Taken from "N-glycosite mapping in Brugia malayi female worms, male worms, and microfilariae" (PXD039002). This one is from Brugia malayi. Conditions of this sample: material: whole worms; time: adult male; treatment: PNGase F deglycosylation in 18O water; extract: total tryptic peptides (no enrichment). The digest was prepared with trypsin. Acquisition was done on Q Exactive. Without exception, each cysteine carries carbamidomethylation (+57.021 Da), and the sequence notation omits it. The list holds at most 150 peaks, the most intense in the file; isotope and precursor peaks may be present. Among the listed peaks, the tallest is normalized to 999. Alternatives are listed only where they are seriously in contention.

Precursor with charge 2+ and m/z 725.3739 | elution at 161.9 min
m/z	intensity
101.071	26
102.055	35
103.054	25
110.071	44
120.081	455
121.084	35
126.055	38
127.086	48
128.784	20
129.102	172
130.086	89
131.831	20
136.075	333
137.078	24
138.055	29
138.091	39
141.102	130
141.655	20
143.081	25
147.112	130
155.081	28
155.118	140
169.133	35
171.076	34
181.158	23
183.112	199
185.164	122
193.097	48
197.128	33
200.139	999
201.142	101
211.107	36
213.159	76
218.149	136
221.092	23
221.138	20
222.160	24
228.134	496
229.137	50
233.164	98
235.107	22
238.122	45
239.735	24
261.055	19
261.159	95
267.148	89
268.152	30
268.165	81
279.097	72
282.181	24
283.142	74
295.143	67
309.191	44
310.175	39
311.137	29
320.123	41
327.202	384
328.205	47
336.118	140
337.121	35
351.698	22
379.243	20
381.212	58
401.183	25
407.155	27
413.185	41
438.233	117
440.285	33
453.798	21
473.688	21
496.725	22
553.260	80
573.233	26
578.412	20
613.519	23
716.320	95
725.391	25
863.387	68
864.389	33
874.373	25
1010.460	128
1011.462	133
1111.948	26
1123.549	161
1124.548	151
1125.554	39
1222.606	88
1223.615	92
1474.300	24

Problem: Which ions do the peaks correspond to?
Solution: 120.08 = immonium F | 121.08 = immonium F isotope | 129.10 = y_1-H2O | 130.09 = y_1-NH3 | 136.08 = immonium Y | 137.08 = immonium Y isotope | 147.11 = y_1 | 185.16 = internal-LV-CO | 193.10 = internal-GY-CO | 200.14 = a_2 | 201.14 = a_2 isotope | 211.11 = b_2-NH3 | 213.16 = internal-LV | 218.15 = y_2 | 221.09 = internal-GY | 228.13 = b_2 | 229.14 = b_2 isotope | 233.16 = internal-IF-CO | 235.11 = internal-YA | 261.16 = internal-IF | 267.15 = internal-FF-CO | 268.15 = internal-FF-CO isotope | 279.10 = internal-YD | 283.14 = internal-FY-CO | 295.14 = internal-FF | 309.19 = b_3-H2O | 310.18 = b_3-NH3 | 311.14 = internal-FY | 327.20 = b_3 | 328.21 = b_3 isotope | 336.12 = internal-YDG | 337.12 = internal-YDG isotope | 381.21 = y_3 | 407.16 = internal-DGYA | 438.23 = y_4 | 440.29 = b_4 | 496.73 = y_8-H2O²⁺ | 553.26 = y_5 | 573.23 = internal-FFYD | 716.32 = y_6 | 863.39 = y_7 | 864.39 = y_7 isotope | 1010.46 = y_8 | 1011.46 = y_8 isotope | 1123.55 = y_9 | 1124.55 = y_9 isotope | 1125.55 = y_9 2nd isotope | 1222.61 = y_10 | 1223.62 = y_10 isotope

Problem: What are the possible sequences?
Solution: NLVIFFYDGYAK
Reliability: very strong

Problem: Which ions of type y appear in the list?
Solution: y1, y2, y3, y4, y5, y6, y7, y8, y9 and y10.